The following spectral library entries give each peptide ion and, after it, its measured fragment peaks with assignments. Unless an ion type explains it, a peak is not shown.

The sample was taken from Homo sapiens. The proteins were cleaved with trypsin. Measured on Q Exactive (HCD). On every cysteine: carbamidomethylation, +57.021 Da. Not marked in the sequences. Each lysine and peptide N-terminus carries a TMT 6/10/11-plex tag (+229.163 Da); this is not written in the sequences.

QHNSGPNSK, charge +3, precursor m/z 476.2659
110.072; 79 imm(H)
212.104; 8 internal-PN
230.171; 100 whole tag
248.148; 24 b2^2
305.170; 24 b3^2
329.192; 10 y4-NH3^2
330.236; 18 a1
339.679; 14 b4-H2O^2
348.686; 9 b4^2
358.230; 56 b1
376.277; 25 y1
463.308; 39 y2
467.293; 19 a2
495.289; 36 b2
560.327; 17 y3-NH3
577.352; 37 y3
609.328; 9 b3
674.404; 13 y4
731.426; 9 y5
753.383; 9 b5
Match probability: 0.99

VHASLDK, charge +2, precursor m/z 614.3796
110.072; 24 imm(H)
230.171; 100 whole tag
301.243; 24 a1
329.240; 32 b1
376.277; 36 y1
466.300; 11 b2
491.304; 5 y2
537.334; 3 b3
604.382; 5 y3
624.371; 3 b4
691.420; 13 y4
762.457; 11 y5
852.475; 5 b6
899.504; 16 y6
Match probability: 0.99

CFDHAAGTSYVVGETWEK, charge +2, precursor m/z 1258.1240
230.170; 77 whole tag
376.276; 51 y1
390.202; 17 b1
505.318; 17 y2
537.273; 5 b2
652.296; 100 b3
691.397; 22 y3
761.361; 14 a4
789.356; 41 b4
792.442; 21 y4
832.395; 5 a5
860.393; 31 b5
931.419; 18 b6
978.508; 29 y6
1077.566; 22 y7
1176.637; 8 y8
1249.595; 8 parent-NH3^2
1339.612; 7 b10
1438.650; 6 b11
1655.845; 5 y13
Match probability: 0.99